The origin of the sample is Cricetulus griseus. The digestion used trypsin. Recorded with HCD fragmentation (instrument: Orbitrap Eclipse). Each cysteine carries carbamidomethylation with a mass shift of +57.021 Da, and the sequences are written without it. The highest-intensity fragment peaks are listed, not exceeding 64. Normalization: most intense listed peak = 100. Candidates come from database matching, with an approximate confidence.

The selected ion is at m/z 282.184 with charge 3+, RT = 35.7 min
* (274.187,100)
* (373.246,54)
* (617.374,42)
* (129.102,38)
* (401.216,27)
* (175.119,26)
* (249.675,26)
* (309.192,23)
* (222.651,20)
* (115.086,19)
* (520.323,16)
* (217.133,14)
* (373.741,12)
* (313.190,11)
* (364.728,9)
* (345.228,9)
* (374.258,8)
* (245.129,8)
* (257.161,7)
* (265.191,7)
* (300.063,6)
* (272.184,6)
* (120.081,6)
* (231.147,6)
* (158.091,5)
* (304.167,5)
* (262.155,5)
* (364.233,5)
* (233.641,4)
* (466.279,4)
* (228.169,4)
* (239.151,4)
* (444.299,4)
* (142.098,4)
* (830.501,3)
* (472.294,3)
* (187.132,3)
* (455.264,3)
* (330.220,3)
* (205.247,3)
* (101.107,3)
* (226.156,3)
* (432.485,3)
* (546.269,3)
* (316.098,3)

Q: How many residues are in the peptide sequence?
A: A total of 7 residues.

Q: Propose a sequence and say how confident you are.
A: VKPFVVR [near certain, 99%]

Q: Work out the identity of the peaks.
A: imm. K at 101.107, imm. F at 120.081, y1-NH3+ at 158.091, y1+ at 175.119, y3++ at 187.132, internal PF-CO at 217.133, internal KP at 226.156, b2+ at 228.169, internal PF at 245.129, y2-NH3+ at 257.161, y2+ at 274.187, y5++ at 309.192, y6-NH3++ at 364.728, y6++ at 373.246, a4+ at 444.299, b4-NH3+ at 455.264, b4+ at 472.294, y4+ at 520.323, y5+ at 617.374

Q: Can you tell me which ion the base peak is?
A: Ion: y2+. m/z: 274.187. Corresponds to the last 2 residues (VR), charge 1+.

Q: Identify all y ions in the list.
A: y1, y2, y3, y4, y5 and y6.